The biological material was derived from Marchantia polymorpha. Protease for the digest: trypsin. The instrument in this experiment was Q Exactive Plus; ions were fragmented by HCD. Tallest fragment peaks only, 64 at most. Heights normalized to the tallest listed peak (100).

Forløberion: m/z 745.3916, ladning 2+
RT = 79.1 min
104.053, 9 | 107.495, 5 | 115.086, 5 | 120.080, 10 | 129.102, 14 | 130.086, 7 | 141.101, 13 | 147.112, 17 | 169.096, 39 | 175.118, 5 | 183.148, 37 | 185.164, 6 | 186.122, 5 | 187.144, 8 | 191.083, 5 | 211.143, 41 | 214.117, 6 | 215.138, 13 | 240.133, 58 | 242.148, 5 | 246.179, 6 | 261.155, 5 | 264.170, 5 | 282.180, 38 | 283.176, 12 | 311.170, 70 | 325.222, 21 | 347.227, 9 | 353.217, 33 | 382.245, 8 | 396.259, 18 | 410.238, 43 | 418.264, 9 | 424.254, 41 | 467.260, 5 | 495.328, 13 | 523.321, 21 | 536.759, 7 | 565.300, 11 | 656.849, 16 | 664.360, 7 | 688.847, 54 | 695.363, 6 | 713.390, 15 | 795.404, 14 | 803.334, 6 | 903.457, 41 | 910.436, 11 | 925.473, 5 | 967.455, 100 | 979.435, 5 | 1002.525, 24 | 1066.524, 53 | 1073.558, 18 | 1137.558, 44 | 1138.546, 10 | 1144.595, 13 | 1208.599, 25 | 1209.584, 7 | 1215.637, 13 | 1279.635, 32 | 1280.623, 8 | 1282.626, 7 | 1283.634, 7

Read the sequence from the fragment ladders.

Neutral mass 1488.769 Da (precursor m/z 745.3916, 2+).

y series, read from the C-terminus, starting from water plus a proton (19.018):
y1 147.112: +128.094 = K
y2 246.179: +99.067 = V
y3 347.227: +101.048 = T
y4 418.264: +71.037 = A
y5 565.300: +147.036 = M(+15.99)
y6 664.360: +99.060 = V
y7 795.404: +131.044 = M
y8 910.436: +115.032 = D
y9 967.455: +57.019 = G
y10 1066.524: +99.069 = V
y11 1137.558: +71.034 = A
y12 1208.599: +71.041 = A
y13 1279.635: +71.036 = A
From the last y ion to the intact peptide (MH+): 210.14 = perhaps L/I + P (order unknown)

For the b series, read from the N-terminus and start from a proton (1.007):
b2 211.143: +210.136 = perhaps L/I + P (order unknown)
b3 282.180: +71.037 = A
b4 353.217: +71.037 = A
b5 424.254: +71.037 = A
b6 523.321: +99.067 = V
b8 695.363: +172.042 = perhaps D + G (order unknown)
b10 925.473: +230.110 = perhaps E + T, or M + V (order unknown)

These singly charged ions give only part of the sequence: (210.136 Da)AAAVGDMVM[Oxidation]ATVK.

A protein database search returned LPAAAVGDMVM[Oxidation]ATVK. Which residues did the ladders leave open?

LP accounts for the 210.136 gap (calc. 210.137).
Calculated mass 1488.768 Da; observed 1488.769 Da.

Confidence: confident
Marked peaks: 104.053 [imm(M)] | 129.102 [y1-H2O] | 130.086 [y1-NH3] | 141.101 [int PA-CO] | 147.112 [y1] | 169.096 [int PA] | 183.148 [a2] | 211.143 [b2] | 214.117 [int AAA] | 240.133 [int PAA] | 242.148 [int AAV] | 246.179 [y2] | 264.170 [b3-H2O] | 282.180 [b3] | 311.170 [int PAAA] | 325.222 [a4] | 347.227 [y3] | 353.217 [b4] | 396.259 [a5] | 410.238 [int PAAAV] | 418.264 [y4] | 424.254 [b5] | 467.260 [int PAAAVG] | 495.328 [a6] | 523.321 [b6] | 565.300 [y5] | 656.849 [y14-CH4SO(2+)] | 664.360 [y6] | 688.847 [y14(2+)] | 695.363 [b8] | 713.390 [parent-CH4SO(2+)] | 795.404 [y7] | 903.457 [y9-CH4SO] | 910.436 [y8] | 925.473 [b10] | 967.455 [y9] | 1002.525 [y10-CH4SO] | 1066.524 [y10] | 1073.558 [y11-CH4SO] | 1137.558 [y11] | 1144.595 [y12-CH4SO] | 1208.599 [y12] | 1215.637 [y13-CH4SO] | 1279.635 [y13]